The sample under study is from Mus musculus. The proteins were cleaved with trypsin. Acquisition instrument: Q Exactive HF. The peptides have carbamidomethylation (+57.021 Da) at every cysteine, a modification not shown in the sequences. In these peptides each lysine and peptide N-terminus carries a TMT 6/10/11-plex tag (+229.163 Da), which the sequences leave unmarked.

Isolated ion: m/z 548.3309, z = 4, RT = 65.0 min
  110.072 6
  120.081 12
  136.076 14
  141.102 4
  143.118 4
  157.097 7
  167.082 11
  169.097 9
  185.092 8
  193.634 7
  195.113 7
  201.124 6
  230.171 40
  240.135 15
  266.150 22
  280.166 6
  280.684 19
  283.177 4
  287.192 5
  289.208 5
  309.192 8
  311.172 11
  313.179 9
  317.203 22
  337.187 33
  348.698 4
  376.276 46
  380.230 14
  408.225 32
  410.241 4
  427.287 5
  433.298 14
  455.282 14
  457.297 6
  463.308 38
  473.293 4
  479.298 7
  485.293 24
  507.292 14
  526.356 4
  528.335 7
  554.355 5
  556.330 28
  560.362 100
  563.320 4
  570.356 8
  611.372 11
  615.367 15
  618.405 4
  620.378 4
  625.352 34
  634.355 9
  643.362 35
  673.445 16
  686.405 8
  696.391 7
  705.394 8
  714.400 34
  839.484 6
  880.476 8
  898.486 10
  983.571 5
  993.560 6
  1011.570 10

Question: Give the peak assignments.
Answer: 141.10 = int. PA-CO | 157.10 = int. PS-CO | 167.08 = int. PS-H2O | 169.10 = int. PA | 185.09 = int. PS | 195.11 = int. PP | 201.12 = int. SL | 230.17 = intact tag | 240.14 = int. PAA | 266.15 = int. PPA | 280.68 = y3 2+ | 289.21 = a1 | 311.17 = int. PAAA | 317.20 = b1 | 337.19 = int. PPAA | 376.28 = y1 | 408.23 = int. PPAAA | 410.24 = int. PAAAV | 457.30 = a3 | 463.31 = y2 | 485.29 = b3 | 507.29 = int. PPAAAV | 528.34 = a4 | 556.33 = b4 | 560.36 = y3 | 563.32 = int. PSLPPA | 615.37 = a5 | 625.35 = b5-H2O | 643.36 = b5 | 673.45 = y4 | 686.41 = a6 | 696.39 = b6-H2O | 714.40 = b6 | 880.48 = b8-H2O | 898.49 = b8 | 983.57 = a9 | 993.56 = b9-H2O | 1011.57 = b9

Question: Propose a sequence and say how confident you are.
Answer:
- SPAASAPSLPPAAAVLPSK, confident, 99%

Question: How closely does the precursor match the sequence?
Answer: m/z (calc) = 548.3279; error = +5.4 ppm.

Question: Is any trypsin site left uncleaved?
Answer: Zero.

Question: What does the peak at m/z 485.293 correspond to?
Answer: That peak, m/z 485.293, is b3: the first 3 residues (SPA), charge 1+.

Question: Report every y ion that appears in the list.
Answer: y1, y2, y3 and y4.